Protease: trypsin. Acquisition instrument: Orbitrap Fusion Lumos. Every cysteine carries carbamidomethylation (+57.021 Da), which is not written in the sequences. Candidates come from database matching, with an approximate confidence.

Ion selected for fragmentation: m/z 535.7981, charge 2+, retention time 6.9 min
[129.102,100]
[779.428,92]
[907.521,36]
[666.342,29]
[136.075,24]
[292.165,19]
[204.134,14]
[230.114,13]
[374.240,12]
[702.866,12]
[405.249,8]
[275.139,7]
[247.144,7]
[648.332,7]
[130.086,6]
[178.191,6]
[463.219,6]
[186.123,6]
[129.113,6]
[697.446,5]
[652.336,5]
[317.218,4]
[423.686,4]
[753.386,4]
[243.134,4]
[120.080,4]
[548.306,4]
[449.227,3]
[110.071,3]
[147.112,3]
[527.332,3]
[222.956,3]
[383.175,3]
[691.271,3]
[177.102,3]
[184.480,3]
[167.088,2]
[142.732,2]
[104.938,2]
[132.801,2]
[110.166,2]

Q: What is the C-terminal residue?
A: Lysine, written K.

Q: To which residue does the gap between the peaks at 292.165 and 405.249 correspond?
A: The separation is 113.084, consistent with leucine or isoleucine (L/I) at residue mass 113.084.

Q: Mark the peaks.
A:
- y1, 147.112
- y2, 204.134
- y3, 317.218
- y4, 374.240
- y6, 666.342
- y7, 779.428
- y8, 907.521
- b2, 292.165
- b3, 405.249
- y1-H2O, 129.102
- y1-NH3, 130.086
- y2-H2O, 186.123
- y6-H2O, 648.332
- b2-NH3, 275.139
- IE internal, 243.134
- IEYG internal, 463.219
- Y immonium, 136.075

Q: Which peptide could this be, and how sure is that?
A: YKIEYGLGK (99%)